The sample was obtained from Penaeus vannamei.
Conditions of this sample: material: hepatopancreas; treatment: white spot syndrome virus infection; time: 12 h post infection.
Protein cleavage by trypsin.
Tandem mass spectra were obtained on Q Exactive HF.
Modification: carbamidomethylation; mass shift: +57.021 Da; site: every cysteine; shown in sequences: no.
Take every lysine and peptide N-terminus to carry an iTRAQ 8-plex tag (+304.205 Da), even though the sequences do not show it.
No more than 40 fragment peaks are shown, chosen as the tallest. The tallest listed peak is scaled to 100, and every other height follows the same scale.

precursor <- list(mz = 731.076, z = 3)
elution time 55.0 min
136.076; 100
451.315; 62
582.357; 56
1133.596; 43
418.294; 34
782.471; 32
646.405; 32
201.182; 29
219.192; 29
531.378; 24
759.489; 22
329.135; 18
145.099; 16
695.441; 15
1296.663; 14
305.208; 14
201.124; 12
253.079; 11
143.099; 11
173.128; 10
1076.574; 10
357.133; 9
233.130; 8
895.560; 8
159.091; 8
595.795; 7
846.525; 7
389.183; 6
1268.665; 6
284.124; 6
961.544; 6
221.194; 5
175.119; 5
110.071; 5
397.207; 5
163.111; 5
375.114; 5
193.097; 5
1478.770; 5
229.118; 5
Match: LIDISDDGYLSLMK
Assignment confidence: firm
Mods: only the fixed ones
Formula: C84[13C]14H163N21[15N]2O30S
Calculated monoisotopic mass: 2190.2067 Da
Cleavages seen: 13 of 13
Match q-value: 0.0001
Protein: Eukaryotic translation initiation factor 5A (C7M84_016357, M9WSX9)
Taxon: Penaeus vannamei
Neutral mass: 2190.206 Da
Order not shown by the fragments: none
Assignments:
m/z 136.076: imm Y
m/z 451.315: y1
m/z 582.357: y2
m/z 1133.596: b8
m/z 418.294: b1
m/z 782.471: y4
m/z 646.405: b3
m/z 531.378: b2
m/z 759.489: b4
m/z 695.441: y3
m/z 1296.663: b9
m/z 201.124: internal IS
m/z 173.128: internal IS-CO
m/z 1076.574: b7
m/z 895.560: y5
m/z 846.525: b5
m/z 1268.665: a9
m/z 961.544: b6
m/z 375.114: internal SDDG
m/z 1478.770: b11-H2O
m/z 229.118: internal ID